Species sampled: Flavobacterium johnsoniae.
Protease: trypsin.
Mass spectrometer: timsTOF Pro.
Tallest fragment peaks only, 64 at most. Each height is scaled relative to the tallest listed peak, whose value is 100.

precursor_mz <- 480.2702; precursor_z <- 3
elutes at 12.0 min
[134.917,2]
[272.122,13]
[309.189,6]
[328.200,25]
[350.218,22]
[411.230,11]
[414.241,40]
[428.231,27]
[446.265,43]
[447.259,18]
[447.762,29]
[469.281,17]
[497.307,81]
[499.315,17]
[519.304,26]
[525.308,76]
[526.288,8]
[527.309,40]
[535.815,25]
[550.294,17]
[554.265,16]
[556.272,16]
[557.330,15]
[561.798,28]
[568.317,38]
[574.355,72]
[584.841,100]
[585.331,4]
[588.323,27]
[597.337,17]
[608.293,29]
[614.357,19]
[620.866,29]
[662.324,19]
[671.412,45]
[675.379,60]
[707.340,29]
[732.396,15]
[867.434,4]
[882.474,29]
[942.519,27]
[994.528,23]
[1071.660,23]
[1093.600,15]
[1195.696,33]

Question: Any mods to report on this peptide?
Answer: No, there is none to report.

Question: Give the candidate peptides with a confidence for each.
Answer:
#1 AEAPKAEAPKAEVK (99%)

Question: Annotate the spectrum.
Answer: 525.31 -> PKAEV internal; 574.36 -> y5; 675.38 -> y13-H2O++; 671.41 -> y6; 446.27 -> y4; 527.31 -> y10-NH3++; 568.32 -> b6; 942.52 -> y9; 535.82 -> y10++; 550.29 -> b6-H2O; 557.33 -> y5-NH3; 272.12 -> b3

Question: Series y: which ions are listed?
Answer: y4, y5, y6, y9 and y10.